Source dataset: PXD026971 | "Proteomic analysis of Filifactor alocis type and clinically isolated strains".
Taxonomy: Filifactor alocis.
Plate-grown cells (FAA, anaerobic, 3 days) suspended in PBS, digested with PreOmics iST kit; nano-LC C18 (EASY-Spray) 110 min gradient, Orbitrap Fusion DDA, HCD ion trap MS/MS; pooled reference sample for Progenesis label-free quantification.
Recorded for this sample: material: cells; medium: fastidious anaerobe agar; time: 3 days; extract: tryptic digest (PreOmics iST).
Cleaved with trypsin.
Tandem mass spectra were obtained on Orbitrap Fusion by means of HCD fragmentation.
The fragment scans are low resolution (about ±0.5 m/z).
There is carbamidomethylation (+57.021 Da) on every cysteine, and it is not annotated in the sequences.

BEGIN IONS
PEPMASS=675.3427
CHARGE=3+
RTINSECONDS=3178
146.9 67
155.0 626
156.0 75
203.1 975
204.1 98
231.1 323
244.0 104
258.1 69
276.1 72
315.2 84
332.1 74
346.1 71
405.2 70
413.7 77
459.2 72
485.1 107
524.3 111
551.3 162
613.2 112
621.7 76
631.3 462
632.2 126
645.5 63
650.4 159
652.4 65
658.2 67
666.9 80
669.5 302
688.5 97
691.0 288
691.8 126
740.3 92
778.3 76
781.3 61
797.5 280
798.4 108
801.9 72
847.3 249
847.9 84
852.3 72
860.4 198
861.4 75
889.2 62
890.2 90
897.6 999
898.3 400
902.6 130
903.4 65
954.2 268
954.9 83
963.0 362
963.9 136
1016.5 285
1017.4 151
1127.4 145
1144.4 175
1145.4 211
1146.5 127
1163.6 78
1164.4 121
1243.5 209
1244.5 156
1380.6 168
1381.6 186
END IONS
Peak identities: a2 (203.1), b2 (231.1), y2-H2O (258.1), y2 (276.1), b3 (332.1), y3 (405.2), b10-H2O 2+ (524.3), y5-H2O (613.2), y5 (631.3), y5 13C (632.2), precursor-H2O 3+ (669.5), b13-H2O 2+ (688.5), y12 2+ (691.0), y13 2+ (740.3), b7 (781.3), y14 2+ (797.5), y15 2+ (847.3), y7 (860.4), y7 13C (861.4), y16 2+ (897.6), y17-H2O 2+ (954.2), y17 2+ (963.0), y9 (1016.5), y9 13C (1017.4), y10 (1144.4), y11 (1243.5), y11 13C (1244.5), y12 (1380.6)
Sequence: VMTVNVHVQGVTQPEEEK [very high]
Mods: none
Formula: C86H142N24O30S
Bond coverage: 13 of 17
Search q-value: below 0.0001
Source protein: Alkaline shock protein (HMPREF0389_00708, D6GPT5)
Location: 111-128
Order taken from the database: G10-V11, T12-Q13, P14-E15, E17-K18